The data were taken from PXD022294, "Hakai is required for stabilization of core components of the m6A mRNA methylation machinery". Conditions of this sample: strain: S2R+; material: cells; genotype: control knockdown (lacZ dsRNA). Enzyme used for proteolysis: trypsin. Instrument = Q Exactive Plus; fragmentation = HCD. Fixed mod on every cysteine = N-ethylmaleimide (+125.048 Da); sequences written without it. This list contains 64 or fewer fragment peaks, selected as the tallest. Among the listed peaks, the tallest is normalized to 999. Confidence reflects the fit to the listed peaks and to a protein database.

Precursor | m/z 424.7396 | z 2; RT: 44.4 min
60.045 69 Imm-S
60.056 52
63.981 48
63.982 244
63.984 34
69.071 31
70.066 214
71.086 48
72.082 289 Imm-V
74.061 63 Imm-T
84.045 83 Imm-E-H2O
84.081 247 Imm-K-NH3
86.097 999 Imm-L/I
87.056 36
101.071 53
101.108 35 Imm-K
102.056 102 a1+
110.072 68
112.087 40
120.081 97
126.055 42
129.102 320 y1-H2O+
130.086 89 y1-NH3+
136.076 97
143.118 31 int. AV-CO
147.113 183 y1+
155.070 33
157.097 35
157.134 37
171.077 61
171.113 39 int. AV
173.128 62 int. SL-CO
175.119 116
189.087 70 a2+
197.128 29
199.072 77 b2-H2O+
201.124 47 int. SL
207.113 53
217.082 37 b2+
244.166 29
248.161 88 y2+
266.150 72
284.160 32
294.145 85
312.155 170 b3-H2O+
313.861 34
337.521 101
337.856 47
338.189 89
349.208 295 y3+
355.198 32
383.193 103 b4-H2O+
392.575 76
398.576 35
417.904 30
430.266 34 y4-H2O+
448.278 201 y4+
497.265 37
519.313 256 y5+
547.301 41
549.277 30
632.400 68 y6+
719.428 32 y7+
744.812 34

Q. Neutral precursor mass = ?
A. (m/z − 1.00728) × 2 = 847.465 Da.

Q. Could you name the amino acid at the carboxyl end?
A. Lysine, i.e. K.

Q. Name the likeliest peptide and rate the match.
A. ESLAVTTK (99%)